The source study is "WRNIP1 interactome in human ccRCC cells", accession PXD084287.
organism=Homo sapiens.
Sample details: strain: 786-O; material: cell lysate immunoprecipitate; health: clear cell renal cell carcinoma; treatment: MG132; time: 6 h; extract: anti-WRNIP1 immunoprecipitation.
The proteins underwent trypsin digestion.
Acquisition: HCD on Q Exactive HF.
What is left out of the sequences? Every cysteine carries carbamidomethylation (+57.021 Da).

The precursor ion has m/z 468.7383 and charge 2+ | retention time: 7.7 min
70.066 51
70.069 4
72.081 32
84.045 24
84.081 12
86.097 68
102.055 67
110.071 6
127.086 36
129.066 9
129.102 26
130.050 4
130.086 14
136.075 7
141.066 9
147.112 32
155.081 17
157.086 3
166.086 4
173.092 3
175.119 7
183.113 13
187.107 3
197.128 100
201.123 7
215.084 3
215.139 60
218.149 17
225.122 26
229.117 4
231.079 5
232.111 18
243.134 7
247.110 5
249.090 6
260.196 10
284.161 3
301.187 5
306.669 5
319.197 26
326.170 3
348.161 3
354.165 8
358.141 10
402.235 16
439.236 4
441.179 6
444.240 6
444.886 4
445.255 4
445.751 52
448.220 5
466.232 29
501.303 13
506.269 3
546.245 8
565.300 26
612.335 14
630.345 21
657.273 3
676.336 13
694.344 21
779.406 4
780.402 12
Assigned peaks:
86.097	immonium L/I
102.055	a_1
215.139	a_2
72.081	immonium V
147.112	y_1
466.232	y_4
565.300	y_5
225.122	b_2-H2O
129.102	y_1-H2O
319.197	y_3
84.045	immonium E-H2O
630.345	y_6-CH4SO
694.344	y_6
218.149	y_2
155.081	int(TA-H2O)
402.235	y_4-CH4SO
130.086	y_1-NH3
501.303	y_5-CH4SO
676.336	y_6-H2O
84.081	immonium K-NH3
354.165	b_3-H2O
243.134	b_2
201.123	y_2-NH3
249.090	int(M(+15.99)T)
247.110	int(VM(+15.99))
448.220	y_4-H2O
231.079	int(M(+15.99)T-H2O)
301.187	y_3-H2O
229.117	int(EV)
173.092	int(TA)
Interpretation: ELEVM(+15.99)TAK, probability 0.99
Modified residues: oxidation on M5
Calculated monoisotopic mass: 935.4634 Da
Precursor error: -1.4 ppm
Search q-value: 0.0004
Protein match: Nuclear mitotic apparatus protein 1 (NUMA1, Q14980)
Residues: 1504-1511
Protein's organism: Homo sapiens
Precursor neutral mass: 935.462 Da